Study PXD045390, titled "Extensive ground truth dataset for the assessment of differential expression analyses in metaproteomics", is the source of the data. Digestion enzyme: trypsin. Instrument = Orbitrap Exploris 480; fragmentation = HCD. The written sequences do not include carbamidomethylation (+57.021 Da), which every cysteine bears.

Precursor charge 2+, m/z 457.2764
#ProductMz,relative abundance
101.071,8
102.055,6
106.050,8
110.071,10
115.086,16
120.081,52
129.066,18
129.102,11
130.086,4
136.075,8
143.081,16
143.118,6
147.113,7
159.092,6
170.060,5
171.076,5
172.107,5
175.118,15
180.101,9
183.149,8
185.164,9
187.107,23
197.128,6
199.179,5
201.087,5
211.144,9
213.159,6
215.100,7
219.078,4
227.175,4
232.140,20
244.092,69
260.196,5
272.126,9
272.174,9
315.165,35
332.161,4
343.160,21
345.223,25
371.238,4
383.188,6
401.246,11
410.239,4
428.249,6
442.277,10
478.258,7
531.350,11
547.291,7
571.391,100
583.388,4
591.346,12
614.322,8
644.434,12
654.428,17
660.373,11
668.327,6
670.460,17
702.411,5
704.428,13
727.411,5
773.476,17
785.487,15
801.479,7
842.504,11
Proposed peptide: AGDVILIGR
Estimated probability: 0.99
Alternatives: none close
PTMs: none; Mass error: -1.1 ppm; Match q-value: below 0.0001; Residues whose order the peaks leave open: none
Ion assignments: {"y1": 175.118, "y2": 232.140, "y3": 345.223, "y5": 571.391, "y6": 670.460, "y7": 785.487, "y8": 842.504, "b2": 129.066, "b3": 244.092, "b4": 343.160, "a2": 101.071, "a4": 315.165, "internal GDV": 272.126}